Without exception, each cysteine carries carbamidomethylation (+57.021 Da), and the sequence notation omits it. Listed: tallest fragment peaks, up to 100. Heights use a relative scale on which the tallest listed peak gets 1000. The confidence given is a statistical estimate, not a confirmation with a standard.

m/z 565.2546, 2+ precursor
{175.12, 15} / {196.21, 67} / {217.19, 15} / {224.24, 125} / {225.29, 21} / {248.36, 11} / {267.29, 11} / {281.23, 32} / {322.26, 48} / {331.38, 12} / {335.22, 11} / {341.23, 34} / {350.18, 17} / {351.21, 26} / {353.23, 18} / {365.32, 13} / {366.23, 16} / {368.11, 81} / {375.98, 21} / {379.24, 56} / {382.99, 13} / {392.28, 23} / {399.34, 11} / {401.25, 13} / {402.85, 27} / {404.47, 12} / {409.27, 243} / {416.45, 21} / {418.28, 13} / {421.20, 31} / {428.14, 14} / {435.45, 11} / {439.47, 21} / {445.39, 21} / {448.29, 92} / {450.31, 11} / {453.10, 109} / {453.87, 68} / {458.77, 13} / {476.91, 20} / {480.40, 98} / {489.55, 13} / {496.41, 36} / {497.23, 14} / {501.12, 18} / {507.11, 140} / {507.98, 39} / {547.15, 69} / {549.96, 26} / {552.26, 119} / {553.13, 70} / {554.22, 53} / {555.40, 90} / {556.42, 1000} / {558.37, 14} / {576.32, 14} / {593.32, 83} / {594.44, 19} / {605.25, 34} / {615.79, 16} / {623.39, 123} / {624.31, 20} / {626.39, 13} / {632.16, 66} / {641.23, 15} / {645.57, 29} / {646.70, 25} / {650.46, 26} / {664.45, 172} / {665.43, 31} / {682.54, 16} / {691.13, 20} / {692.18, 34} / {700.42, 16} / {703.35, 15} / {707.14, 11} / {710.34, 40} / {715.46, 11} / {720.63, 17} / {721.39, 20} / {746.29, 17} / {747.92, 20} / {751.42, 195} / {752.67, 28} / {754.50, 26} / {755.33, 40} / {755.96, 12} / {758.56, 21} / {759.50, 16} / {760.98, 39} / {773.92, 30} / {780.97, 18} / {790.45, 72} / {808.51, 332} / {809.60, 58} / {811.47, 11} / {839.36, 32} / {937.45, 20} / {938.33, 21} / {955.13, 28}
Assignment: S(+79.97)GPGSALASFR 99%
Elemental formula: C45H73N14O18P | Theoretical neutral mass: 1128.4965 Da | Error: -1.6 ppm | Matched intensity: 59% | Bonds covered: 6 of 10 | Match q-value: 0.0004 | Order not shown by the fragments: S1-P3, S9-R11
Fragment ions: {"b3-H3PO4": 224.24, "b4-H3PO4": 281.23, "a4": 351.21, "b5-H3PO4": 368.11, "b4": 379.24, "y3-NH3": 392.28, "y3": 409.27, "b5-H2O": 448.29, "y4": 480.40, "b7-H3PO4": 552.26, "p-H2O(2+)": 556.42, "y5": 593.32, "y5 iso1": 594.44, "b8-H3PO4": 623.39, "b8-H3PO4 iso1": 624.31, "b7": 650.46, "y6": 664.45, "y6 iso1": 665.43, "b9-H3PO4": 710.34, "b8": 721.39, "y7": 751.42, "y8": 808.51, "y8 iso1": 809.60, "b10-H2O": 937.45}

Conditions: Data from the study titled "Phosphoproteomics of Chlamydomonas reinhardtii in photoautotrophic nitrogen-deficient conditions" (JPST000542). Sample details: organism: Chlamydomonas reinhardtii; material: cells; genotype: wild type; medium: photoautotrophic, nitrogen-deficient, air with 5% CO2. Digestion protease: trypsin. Which instrument? LTQ Orbitrap. Fragment masses are of low resolution, good to about 0.5 m/z.